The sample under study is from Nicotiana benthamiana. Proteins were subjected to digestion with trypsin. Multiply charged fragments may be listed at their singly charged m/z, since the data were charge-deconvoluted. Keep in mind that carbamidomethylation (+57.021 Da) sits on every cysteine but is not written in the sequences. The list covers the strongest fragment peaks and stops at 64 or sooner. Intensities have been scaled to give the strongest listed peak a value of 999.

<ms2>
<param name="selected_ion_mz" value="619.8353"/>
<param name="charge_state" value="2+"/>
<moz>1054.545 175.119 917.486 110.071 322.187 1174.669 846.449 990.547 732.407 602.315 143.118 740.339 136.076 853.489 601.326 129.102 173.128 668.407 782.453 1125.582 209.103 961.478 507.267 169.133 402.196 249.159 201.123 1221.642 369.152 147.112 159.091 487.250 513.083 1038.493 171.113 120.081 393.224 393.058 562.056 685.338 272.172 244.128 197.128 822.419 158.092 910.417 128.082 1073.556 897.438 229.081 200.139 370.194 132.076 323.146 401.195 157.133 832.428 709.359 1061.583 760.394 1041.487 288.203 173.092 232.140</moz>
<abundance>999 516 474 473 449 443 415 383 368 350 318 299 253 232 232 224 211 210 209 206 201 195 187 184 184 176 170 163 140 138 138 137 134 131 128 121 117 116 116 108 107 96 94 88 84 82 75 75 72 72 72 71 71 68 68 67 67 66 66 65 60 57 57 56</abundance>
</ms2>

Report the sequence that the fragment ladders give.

Precursor m/z = 619.8353, charge = 2+, neutral mass = 1237.656 Da.

y series | from C-terminus | start H2O + H+ (19.018):
y1 175.119: +156.101 = R
y2 288.203: +113.084 = L/I
y? 732.407: +444.204 = unidentified residues
y? 846.449: +114.042 = N
y? 917.486: +71.037 = A
y? 1054.545: +137.059 = H
y? 1125.582: +71.037 = A
Subtracting the last y ion from MH+: 113.08 = L/I

The b series goes from the N-terminus, and its starting value is a proton (1.007):
b? 322.187: +321.180 = unidentified residues
b? 393.224: +71.037 = A
b? 507.267: +114.043 = N

Together the steps give LAHAN(444.204 Da)LR, with each open stretch written as its mass. Read L as L or I.

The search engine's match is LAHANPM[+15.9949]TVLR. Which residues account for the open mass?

- PM[+15.9949]TV: calculated 444.204, observed 444.204
Its calculated mass is 1237.660 Da, and the precursor gives 1237.656.

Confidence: 99%
Assignments: 1054.545 is y9, 175.119 is y1, 917.486 is y8, 110.071 is imm H, 322.187 is b3, 846.449 is y7, 990.547 is y9-CH4SO, 732.407 is y6, 853.489 is y8-CH4SO, 668.407 is y6-CH4SO, 782.453 is y7-CH4SO, 1125.582 is y10, 507.267 is b5, 393.224 is b4, 158.092 is y1-NH3, 323.146 is internal HAN, 157.133 is a2, 1061.583 is y10-CH4SO, 288.203 is y2